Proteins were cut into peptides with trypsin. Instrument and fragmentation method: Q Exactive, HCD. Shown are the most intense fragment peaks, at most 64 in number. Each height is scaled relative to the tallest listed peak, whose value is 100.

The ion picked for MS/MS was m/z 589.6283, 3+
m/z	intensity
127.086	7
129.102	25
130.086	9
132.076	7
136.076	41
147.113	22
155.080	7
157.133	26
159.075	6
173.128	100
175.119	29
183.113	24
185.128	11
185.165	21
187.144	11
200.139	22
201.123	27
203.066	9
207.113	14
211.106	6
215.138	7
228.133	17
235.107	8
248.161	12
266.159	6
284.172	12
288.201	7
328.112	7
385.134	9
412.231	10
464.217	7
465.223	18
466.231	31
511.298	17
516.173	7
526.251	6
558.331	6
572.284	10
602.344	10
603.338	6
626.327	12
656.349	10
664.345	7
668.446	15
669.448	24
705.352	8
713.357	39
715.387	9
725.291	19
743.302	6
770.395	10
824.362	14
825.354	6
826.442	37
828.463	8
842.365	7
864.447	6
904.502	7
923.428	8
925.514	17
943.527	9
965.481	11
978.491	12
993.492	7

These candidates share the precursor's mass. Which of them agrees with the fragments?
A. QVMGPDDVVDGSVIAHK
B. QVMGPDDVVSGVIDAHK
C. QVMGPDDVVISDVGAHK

C = QVMGPDDVVISDVGAHK.

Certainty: firm
Interpreted peaks: y7+ (713.357); y8+ (826.442); y1-H2O+ (129.102); y1+ (147.113); a2+ (200.139); b7-H2O+ (725.291); y9+ (925.514); y5+ (511.298); b2+ (228.133); b8-H2O+ (824.362); y6+ (626.327); y2+ (284.172); y4+ (412.231); internal-GPDD (385.134); y1-NH3+ (130.086); b9-H2O+ (923.428); internal-PDD (328.112); b8+ (842.365); b2-NH3+ (211.106); y2-H2O+ (266.159); b7+ (743.302); b8-NH3+ (825.354); internal-PDDVV (526.251)